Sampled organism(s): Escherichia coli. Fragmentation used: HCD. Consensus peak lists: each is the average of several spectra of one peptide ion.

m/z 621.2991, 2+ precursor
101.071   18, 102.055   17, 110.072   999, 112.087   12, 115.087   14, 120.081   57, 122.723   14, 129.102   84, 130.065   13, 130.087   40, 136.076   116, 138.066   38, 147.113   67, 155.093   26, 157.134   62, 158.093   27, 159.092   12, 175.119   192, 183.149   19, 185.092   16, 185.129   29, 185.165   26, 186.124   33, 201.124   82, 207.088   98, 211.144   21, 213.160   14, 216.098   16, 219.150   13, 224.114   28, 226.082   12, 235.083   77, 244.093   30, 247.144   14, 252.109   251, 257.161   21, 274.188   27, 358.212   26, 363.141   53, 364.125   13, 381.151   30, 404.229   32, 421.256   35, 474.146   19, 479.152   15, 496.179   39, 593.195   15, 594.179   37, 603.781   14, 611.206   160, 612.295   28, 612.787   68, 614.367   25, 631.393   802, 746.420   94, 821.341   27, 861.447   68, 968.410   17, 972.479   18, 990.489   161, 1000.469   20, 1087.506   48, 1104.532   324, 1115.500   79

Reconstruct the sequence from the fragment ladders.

The neutral mass of the precursor (m/z 621.2991, 2+) is 1240.584 Da.

y series | from C-terminus | start H2O + H+ (19.018):
y1 175.119: +156.101 = R
y2 274.188: +99.069 = V
y3 421.256: +147.068 = F
y5 631.393: +210.137 = a gap that fits L/I + P (order open)
y6 746.420: +115.027 = D
y7 861.447: +115.027 = D
y8 990.489: +129.042 = E
y9 1104.532: +114.043 = N
Difference between MH+ and the last y ion: 137.06 = H

b ions in order from the N-terminus, measured from a proton (1.007):
b2 252.109: +251.102 = a gap that fits H + N (order open)
b3 381.151: +129.042 = E
b4 496.179: +115.028 = D
b5 611.206: +115.027 = D
b7 821.341: +210.135 = a gap that fits L/I + P (order open)
b8 968.410: +147.069 = F
Step from the final b ion to the whole peptide (MH+ - H2O): 255.17 = a gap that fits R + V (order open)

So far the sequence reads HNEDD<gap 210.135>FVR, with masses in place of the unread parts.

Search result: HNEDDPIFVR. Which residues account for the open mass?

PI accounts for the 210.135 gap (calc. 210.137).
The peptide's calculated mass is 1240.584 Da.

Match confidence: confident, 99%
Matched peaks: [(102.055, "Imm-E"), (110.072, "Imm-H"), (112.087, "Imm-R-NH3"), (120.081, "Imm-F"), (158.093, "y1-NH3+"), (175.119, "y1+"), (183.149, "int. PI-CO"), (211.144, "int. PI"), (216.098, "int. NE-CO"), (219.150, "int. FV-CO"), (224.114, "a2+"), (226.082, "int. NE-H2O"), (235.083, "b2-NH3+"), (244.093, "int. NE"), (247.144, "int. FV"), (252.109, "b2+"), (257.161, "y2-NH3+"), (274.188, "y2+"), (358.212, "int. PIF"), (363.141, "b3-H2O+"), (364.125, "b3-NH3+"), (381.151, "b3+"), (404.229, "y3-NH3+"), (421.256, "y3+"), (474.146, "int. NEDD"), (479.152, "b4-NH3+"), (496.179, "b4+"), (593.195, "b5-H2O+"), (594.179, "b5-NH3+"), (611.206, "b5+"), (612.295, "p-H2O++"), (612.787, "p-NH3++"), (614.367, "y5-NH3+"), (631.393, "y5+"), (746.420, "y6+"), (821.341, "b7+"), (861.447, "y7+"), (968.410, "b8+"), (972.479, "y8-H2O+"), (990.489, "y8+"), (1087.506, "y9-NH3+"), (1104.532, "y9+")]